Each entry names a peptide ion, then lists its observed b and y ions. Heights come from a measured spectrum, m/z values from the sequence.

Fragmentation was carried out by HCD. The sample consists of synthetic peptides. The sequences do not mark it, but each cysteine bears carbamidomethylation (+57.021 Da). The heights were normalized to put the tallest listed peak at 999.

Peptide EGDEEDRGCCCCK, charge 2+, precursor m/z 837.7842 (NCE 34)
147.113  362 <y1> / 302.098  234 <b3> / 307.143  999 <y2> / 467.174  593 <y3> / 622.717  281 <y9^2+> /
687.239  956 <y10^2+> / 744.752  320 <y11^2+> / 773.263  864 <y12^2+> / 831.312  253 <b7> / 844.257  494 <y6> /
1048.364  439 <b9>

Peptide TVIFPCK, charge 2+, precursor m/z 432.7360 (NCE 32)
147.113  35 <y1> / 201.123  239 <b2> / 307.143  147 <y2> / 314.207  13 <b3> / 404.196  999 <y3> /
551.265  225 <y4> / 664.349  164 <y5> / 763.417  9 <y6>

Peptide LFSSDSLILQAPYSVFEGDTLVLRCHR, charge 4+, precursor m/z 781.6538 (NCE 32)
175.119  198 <y1> / 261.160  203 <b2> / 312.178  16 <y2> / 348.192  22 <b3> / 472.209  72 <y3> /
527.801  143 <y8^2+> / 550.251  17 <b5> / 613.825  123 <y10^2+> / 637.283  52 <b6> / 650.328  221 <y16^3+> /
674.007  56 <y17^3+> / 678.346  134 <y11^2+> / 750.367  166 <b7> / 751.880  366 <y12^2+> / 754.388  44 <y19^3+> /
801.414  118 <y13^2+> / 844.930  361 <y14^2+> / 863.451  211 <b8> / 926.462  179 <y15^2+> / 974.989  999 <y16^2+> /
1010.507  292 <y17^2+> / 1054.594  48 <y8> / 1074.536  150 <y18^2+> / 1104.594  28 <b10> / 1131.078  63 <y19^2+> /
1175.631  36 <b11>

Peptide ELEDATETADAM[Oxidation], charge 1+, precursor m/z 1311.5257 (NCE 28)
166.053  281 <y1> / 237.090  442 <y2> / 243.134  156 <b2> / 352.117  399 <y3> / 372.177  132 <b3> /
423.154  358 <y4> / 487.203  255 <b4> / 524.202  999 <y5> / 558.241  509 <b5> / 653.245  431 <y6> /
659.288  652 <b6> / 754.292  360 <y7> / 788.331  484 <b7> / 825.329  115 <y8> / 889.379  474 <b8> /
940.356  47 <y9> / 960.416  268 <b9> / 1069.399  43 <y10> / 1075.443  437 <b10> / 1146.480  291 <b11>

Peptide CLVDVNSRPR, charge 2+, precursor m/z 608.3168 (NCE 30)
175.119  147 <y1> / 272.172  254 <y2> / 274.122  452 <b2> / 364.712  999 <y6^2+> / 373.190  126 <b3> /
422.225  87 <y7^2+> / 471.759  133 <y8^2+> / 488.217  216 <b4> / 515.305  42 <y4> / 629.348  109 <y5> /
728.416  191 <y6> / 843.443  170 <y7> / 942.512  193 <y8> / 944.462  185 <b8>

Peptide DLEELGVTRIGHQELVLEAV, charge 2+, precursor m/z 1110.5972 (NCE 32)
118.086  17 <y1> / 189.123  25 <y2> / 229.118  69 <b2> / 318.166  17 <y3> / 358.161  94 <b3> /
431.250  23 <y4> / 487.203  136 <b4> / 530.318  13 <y5> / 600.288  33 <b5> / 657.309  48 <b6> /
660.849  47 <b12^2+> / 724.878  153 <b13^2+> / 756.377  25 <b7> / 789.400  877 <b14^2+> / 845.942  999 <b15^2+> /
857.425  13 <b8> / 867.499  14 <y16^2+> / 895.476  806 <b16^2+> / 932.020  10 <y17^2+> / 952.018  290 <b17^2+> /
996.542  10 <y18^2+> / 1013.526  70 <b9> / 1016.539  346 <b18^2+> / 1037.563  13 <y9> / 1052.058  177 <b19^2+> /
1053.084  10 <y19^2+> / 1094.584  11 <y10> / 1126.610  65 <b10> / 1183.632  43 <b11> / 1320.691  62 <b12> /
1363.769  9 <y12> / 1448.749  21 <b13> / 1464.817  17 <y13> / 1577.792  12 <b14>

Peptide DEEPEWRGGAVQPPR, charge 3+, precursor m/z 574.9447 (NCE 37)
175.119  87 <y1> / 185.116  10 <y3^2+> / 245.077  345 <b2> / 272.172  28 <y2> / 369.224  193 <y3> /
374.119  26 <b3> / 469.270  32 <y9^2+> / 497.283  66 <y4> / 562.310  378 <y10^2+> / 596.352  25 <y5> /
626.831  106 <y11^2+> / 675.357  999 <y12^2+> / 724.410  14 <y7> / 739.879  182 <y13^2+> / 781.432  100 <y8> /
804.400  4 <y14^2+>

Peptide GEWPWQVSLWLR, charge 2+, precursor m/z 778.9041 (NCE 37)
175.119  295 <y1> / 187.071  45 <b2> / 288.203  85 <y2> / 373.151  25 <b3> / 470.203  73 <b4> /
474.282  139 <y3> / 592.832  29 <y9^2+> / 674.398  518 <y5> / 773.467  548 <y6> / 901.525  779 <y7> /
1087.605  472 <y8> / 1184.657  999 <y9>

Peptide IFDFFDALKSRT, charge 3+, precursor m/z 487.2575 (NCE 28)
246.150  5 <y4^2+> / 261.160  134 <b2> / 276.167  11 <y2> / 302.692  5 <y5^2+> / 338.211  34 <y6^2+> /
363.199  78 <y3> / 376.187  28 <b3> / 395.725  37 <y7^2+> / 469.259  148 <y8^2+> / 491.294  79 <y4> /
523.255  2 <b4> / 542.793  261 <y9^2+> / 592.803  3 <b10^2+> / 600.306  999 <y10^2+> / 604.378  50 <y5> /
673.841  719 <y11^2+> / 675.415  58 <y6> / 785.350  2 <b6> / 790.442  69 <y7> / 856.388  4 <b7> /
937.510  43 <y8> / 1084.579  10 <y9> / 1199.605  3 <y10>

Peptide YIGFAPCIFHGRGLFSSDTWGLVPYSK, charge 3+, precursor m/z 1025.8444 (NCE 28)
147.113  41 <y1> / 199.108  32 <y3^2+> / 234.145  186 <y2> / 277.155  189 <b2> / 334.176  187 <b3> /
397.208  58 <y3> / 481.245  49 <b4> / 494.261  999 <y4> / 552.282  64 <b5> / 593.329  87 <y5> /
706.413  21 <y6> / 763.435  53 <y7> / 795.406  27 <b14^2+> / 912.456  19 <b16^2+> / 922.449  30 <b8> /
935.478  28 <y17^2+> / 949.514  44 <y8> / 1004.008  42 <y18^2+> / 1013.486  19 <b18^2+> / 1050.562  60 <y9> /
1134.084  28 <y20^2+> / 1185.560  23 <b21^2+> / 1242.102  52 <b22^2+> / 1252.621  24 <y11> / 1262.626  233 <y22^2+> /
1291.636  36 <b23^2+> / 1298.144  53 <y23^2+> / 1339.653  26 <y12> / 1371.678  32 <y24^2+> / 1400.189  84 <y25^2+> /
1486.721  18 <y13>